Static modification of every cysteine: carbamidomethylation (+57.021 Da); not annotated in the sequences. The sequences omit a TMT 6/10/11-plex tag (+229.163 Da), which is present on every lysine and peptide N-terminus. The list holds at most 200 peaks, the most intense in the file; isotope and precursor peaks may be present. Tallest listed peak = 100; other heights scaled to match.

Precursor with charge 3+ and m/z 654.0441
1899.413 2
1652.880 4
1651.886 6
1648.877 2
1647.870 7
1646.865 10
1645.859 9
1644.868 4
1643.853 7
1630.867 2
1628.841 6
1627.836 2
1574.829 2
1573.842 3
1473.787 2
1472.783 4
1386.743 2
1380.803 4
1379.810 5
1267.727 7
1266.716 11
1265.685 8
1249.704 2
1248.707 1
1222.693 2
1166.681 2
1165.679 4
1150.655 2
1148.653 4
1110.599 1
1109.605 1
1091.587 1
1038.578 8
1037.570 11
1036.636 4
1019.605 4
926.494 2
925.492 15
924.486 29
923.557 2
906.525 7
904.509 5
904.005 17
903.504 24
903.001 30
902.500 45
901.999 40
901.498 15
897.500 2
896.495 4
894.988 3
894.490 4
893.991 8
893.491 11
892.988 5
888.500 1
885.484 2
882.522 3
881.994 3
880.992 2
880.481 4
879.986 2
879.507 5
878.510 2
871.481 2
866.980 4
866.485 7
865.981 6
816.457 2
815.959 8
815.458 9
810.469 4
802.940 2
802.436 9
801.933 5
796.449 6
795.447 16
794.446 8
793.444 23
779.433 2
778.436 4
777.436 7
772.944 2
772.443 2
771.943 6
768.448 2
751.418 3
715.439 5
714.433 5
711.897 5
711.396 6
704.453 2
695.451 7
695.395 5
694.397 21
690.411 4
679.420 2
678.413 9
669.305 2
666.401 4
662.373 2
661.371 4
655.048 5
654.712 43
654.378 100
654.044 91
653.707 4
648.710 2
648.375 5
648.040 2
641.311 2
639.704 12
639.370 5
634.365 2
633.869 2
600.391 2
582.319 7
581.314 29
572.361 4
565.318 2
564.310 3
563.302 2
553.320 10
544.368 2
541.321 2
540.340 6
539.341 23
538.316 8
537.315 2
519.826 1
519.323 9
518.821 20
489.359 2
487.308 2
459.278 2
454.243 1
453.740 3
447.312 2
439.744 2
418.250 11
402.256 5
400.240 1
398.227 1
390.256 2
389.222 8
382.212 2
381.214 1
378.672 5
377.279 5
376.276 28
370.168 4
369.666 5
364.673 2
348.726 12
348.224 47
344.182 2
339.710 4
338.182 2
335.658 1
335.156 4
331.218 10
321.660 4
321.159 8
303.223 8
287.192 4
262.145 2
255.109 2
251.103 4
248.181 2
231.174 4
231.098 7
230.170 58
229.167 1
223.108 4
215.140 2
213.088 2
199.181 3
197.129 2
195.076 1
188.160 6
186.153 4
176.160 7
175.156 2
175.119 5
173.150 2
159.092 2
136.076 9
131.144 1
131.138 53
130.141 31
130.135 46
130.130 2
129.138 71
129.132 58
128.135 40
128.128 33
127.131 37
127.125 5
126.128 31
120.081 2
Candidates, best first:
  TSYLTELIDRYK: 99%
Modified residues: only the fixed ones; Formula: C84[13C]8H148N18[15N]2O26; Precursor error: +1.1 ppm; From protein: Serine/threonine-protein kinase 24 (STK24, Q9Y6E0); Location: 293-304; Organism: Homo sapiens; Residues whose order the peaks leave open: none
Interpreted peaks: 126.128 [reporter ion], 127.125 [reporter ion], 127.131 [reporter ion], 128.128 [reporter ion], 128.135 [reporter ion], 129.132 [reporter ion], 129.138 [reporter ion], 130.130 [reporter ion], 130.135 [reporter ion], 130.141 [reporter ion], 131.138 [reporter ion], 131.144 [reporter ion], 136.076 [imm Y], 197.129 [int LT-H2O], 213.088 [int TE-H2O], 215.140 [int LT], 223.108 [int SY-CO], 230.170 [cleaved tag], 231.098 [int TE], 231.174 [cleaved tag iso1], 251.103 [int SY], 303.223 [a1], 331.218 [b1], 339.710 [y3-NH3^2], 344.182 [int LTE], 348.224 [y3^2], 348.726 [y3^2 iso1], 376.276 [y1], 377.279 [y1 iso1], 390.256 [a2], 400.240 [b2-H2O], 418.250 [b2], 518.821 [y6^2], 519.323 [y6^2 iso1], 519.826 [y6^2 iso2], 539.341 [y2], 540.340 [y2 iso1], 553.320 [a3], 563.302 [b3-H2O], 581.314 [b3], 582.319 [b3 iso1], 633.869 [y8^2], 648.040 [parent-H2O^3], 648.375 [parent-NH3^3], 648.710 [parent-NH3^3 iso1], 654.044 [parent^3], 654.378 [parent^3 iso1], 654.712 [parent^3 iso2], 655.048 [parent^3 iso3], 666.401 [a4], 678.413 [y3-NH3], 679.420 [y3-NH3 iso1], 690.411 [y9^2], 694.397 [b4], 695.395 [b4 iso1], 711.396 [b10^2], 711.897 [b10^2 iso1], 771.943 [y10^2], 772.443 [y10^2 iso1], 772.944 [y10^2 iso2], 777.436 [b5-H2O], 778.436 [b5-H2O iso1], 779.433 [b5-H2O iso2], 793.444 [y4-NH3], 794.446 [y4-NH3 iso1], 795.447 [b5], 796.449 [b5 iso1], 810.469 [y4], 815.458 [y11^2], 815.959 [y11^2 iso1], 816.457 [y11^2 iso2], 896.495 [a6], 897.500 [a6 iso1], 906.525 [y5-NH3], 923.557 [y5], 924.486 [b6], 925.492 [b6 iso1], 926.494 [b6 iso2], 1019.605 [y6-NH3], 1036.636 [y6], 1037.570 [b7], 1038.578 [b7 iso1], 1148.653 [y7-NH3], 1150.655 [b8], 1165.679 [y7], 1166.681 [y7 iso1], 1248.707 [y8-H2O], 1249.704 [y8-NH3], 1265.685 [b9], 1266.716 [y8], 1267.727 [y8 iso1], 1379.810 [y9], 1380.803 [y9 iso1]

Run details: The sample analysed here came from Homo sapiens. Sample details: material: lung tissue; clinical group: never-smoker lung adenocarcinoma without EGFR or ALK alteration; extract: tryptic peptides, high-pH reversed-phase fraction, global proteome; fraction: 18. The peptides come from proteins digested with trypsin. Instrument: Q Exactive, HCD.